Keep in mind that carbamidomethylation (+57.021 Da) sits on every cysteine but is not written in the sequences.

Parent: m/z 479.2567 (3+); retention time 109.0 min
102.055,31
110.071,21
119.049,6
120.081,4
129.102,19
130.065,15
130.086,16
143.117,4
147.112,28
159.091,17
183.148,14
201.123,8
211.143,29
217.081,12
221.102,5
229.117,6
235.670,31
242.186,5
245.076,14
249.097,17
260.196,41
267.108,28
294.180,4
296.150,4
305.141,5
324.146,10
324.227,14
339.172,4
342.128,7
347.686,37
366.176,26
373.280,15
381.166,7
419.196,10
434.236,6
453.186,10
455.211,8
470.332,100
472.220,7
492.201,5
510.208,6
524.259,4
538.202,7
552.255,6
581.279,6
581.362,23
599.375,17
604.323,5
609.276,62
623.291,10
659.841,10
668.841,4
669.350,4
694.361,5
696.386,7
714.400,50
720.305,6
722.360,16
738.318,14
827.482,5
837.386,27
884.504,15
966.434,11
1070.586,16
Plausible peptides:
  VEHWGLDEPLLK, 85%
Modifications: none | Chemical formula: C67H102N16O19 | Explained intensity: 87% | Measured neutral mass: 1434.748 Da
Fragment matches:
imm E 102.055
imm H 110.071
y1-H2O 129.102
y1-NH3 130.086
y1 147.112
imm W 159.091
PL-CO internal 183.148
a2 201.123
PL internal 211.143
DE-CO internal 217.081
b2 229.117
y4++ 235.670
y2-H2O 242.186
DE internal 245.076
EH-H2O internal 249.097
y2 260.196
EH internal 267.108
HW-CO internal 296.150
b5++ 305.141
HW internal 324.146
PLL internal 324.227
DEP internal 342.128
b3 366.176
y3 373.280
HWG internal 381.166
b7++ 419.196
EHW internal 453.186
LDEP internal 455.211
y4 470.332
WGLD internal 472.220
EHWG internal 510.208
a4 524.259
b4 552.255
a5 581.279
y5-H2O 581.362
y5 599.375
y10++ 604.323
b5 609.276
y11-H2O++ 659.841
y11++ 668.841
a6 694.361
y6-H2O 696.386
y6 714.400
b6 722.360
y7 827.482
b7 837.386
y8 884.504
b8 966.434
y9 1070.586

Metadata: This sample is of Homo sapiens origin. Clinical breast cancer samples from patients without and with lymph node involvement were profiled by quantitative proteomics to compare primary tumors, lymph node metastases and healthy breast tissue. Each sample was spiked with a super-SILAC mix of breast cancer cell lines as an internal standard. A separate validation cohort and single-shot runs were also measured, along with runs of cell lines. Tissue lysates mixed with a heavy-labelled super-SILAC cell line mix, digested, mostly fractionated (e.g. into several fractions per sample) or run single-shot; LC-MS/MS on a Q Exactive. Digestion protease: trypsin. Fragmentation by HCD.